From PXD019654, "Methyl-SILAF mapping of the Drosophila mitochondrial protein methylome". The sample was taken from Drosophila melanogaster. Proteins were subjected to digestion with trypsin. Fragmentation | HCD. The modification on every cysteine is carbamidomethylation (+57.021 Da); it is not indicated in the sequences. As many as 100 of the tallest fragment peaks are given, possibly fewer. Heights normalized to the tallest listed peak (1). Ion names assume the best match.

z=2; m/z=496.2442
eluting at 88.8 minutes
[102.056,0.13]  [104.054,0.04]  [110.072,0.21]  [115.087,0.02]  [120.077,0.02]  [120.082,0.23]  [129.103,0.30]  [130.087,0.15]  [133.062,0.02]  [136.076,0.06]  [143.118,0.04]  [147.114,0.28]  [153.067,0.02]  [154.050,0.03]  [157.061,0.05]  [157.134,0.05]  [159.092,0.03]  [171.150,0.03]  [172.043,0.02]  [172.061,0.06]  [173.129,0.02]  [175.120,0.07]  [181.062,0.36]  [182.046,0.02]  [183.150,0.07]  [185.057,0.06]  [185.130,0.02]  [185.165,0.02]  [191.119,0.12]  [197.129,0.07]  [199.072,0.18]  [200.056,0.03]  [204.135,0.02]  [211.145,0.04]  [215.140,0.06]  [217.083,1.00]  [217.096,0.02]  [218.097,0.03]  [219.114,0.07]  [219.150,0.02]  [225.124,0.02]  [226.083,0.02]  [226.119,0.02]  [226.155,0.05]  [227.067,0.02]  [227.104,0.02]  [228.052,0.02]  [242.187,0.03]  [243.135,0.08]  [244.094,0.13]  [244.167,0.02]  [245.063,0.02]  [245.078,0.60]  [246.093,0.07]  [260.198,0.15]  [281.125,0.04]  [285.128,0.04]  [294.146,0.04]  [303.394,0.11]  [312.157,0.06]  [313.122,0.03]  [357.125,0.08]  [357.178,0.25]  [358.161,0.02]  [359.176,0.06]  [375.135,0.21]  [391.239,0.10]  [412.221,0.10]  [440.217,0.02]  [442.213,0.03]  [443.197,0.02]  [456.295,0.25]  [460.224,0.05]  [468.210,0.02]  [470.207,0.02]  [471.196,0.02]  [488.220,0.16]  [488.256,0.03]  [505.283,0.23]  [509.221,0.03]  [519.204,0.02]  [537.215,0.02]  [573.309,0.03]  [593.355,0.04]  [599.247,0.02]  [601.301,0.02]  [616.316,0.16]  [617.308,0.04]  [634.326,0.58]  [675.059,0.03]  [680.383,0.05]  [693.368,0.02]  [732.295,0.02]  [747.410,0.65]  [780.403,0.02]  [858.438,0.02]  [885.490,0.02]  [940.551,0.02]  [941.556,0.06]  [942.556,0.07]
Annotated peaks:
147.114: y1
260.198: y2
391.239: y3
505.283: y4
634.326: y5
747.410: y6
245.078: b2
358.161: b3
732.295: b6
129.103: y1-H2O
130.087: y1-NH3
242.187: y2-H2O
488.256: y4-NH3
616.316: y5-H2O
858.438: y7-H2O
227.067: b2-H2O
217.083: a2
215.140: int(EI-CO)
218.097: int(NM-CO)
225.124: int(EI-H2O)
226.083: int(EN-H2O)
243.135: int(EI)
244.094: int(EN)
246.093: int(NM)
357.125: int(ENM-H2O)
357.178: int(IEN)
359.176: int(NMI)
375.135: int(ENM)
488.220: int(IENM)
102.056: E immonium
104.054: M immonium
Interpretation: DEIENMIK (0.99)
Monoisotopic mass: 990.4692 Da; Precursor mass error: +4.7 ppm; Share of listed intensity explained: 61%; Backbone bonds with an ion: 6 of 7; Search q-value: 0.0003; Precursor neutral mass: 990.474 Da; Residues the ladder does not order: D1-E2